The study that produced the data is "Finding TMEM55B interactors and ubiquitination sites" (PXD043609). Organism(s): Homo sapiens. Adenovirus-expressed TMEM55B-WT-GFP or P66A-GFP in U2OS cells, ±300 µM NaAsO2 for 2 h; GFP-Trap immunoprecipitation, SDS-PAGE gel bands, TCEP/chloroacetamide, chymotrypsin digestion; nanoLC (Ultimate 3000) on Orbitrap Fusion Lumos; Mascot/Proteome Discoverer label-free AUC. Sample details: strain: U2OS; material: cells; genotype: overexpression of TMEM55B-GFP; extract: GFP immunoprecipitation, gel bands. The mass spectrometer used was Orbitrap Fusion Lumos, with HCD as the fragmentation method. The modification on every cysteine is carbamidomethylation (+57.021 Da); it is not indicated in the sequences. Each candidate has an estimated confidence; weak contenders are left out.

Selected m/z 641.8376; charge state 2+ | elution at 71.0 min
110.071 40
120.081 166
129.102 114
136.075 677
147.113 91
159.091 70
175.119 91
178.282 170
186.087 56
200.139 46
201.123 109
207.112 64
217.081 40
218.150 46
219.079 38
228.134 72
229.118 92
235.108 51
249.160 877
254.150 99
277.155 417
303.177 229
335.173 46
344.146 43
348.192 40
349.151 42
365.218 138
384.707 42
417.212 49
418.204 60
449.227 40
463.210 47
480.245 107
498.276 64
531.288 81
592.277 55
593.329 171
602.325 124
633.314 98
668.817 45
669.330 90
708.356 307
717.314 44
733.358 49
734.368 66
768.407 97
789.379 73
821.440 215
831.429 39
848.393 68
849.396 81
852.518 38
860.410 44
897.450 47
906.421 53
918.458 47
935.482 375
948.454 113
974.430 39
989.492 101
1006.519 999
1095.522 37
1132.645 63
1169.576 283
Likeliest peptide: LYANLDLDFAK
Est. probability: 99%
Modifications: none | Calculated mass: 1281.6605 Da | Mass error: +0.1 ppm | Intensity explained: 69% | Cleavages seen: 10 of 10 | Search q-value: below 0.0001 | Observed mass: 1281.661 Da | Order taken from the database: none
Marked peaks: 120.081 = Imm-F, 129.102 = y1-18, 136.075 = Imm-Y, 147.113 = y1, 186.087 = internal AN, 200.139 = y2-18, 201.123 = y2-17, 207.112 = internal YA-28, 218.150 = y2, 228.134 = internal NL, 229.118 = internal LD, 235.108 = internal YA, 249.160 = a2, 277.155 = b2, 344.146 = internal DLD, 348.192 = b3, 349.151 = internal YAN, 365.218 = y3, 480.245 = y4, 593.329 = y5, 708.356 = y6, 821.440 = y7, 918.458 = b8, 935.482 = y8, 989.492 = y9-17, 1006.519 = y9, 1169.576 = y10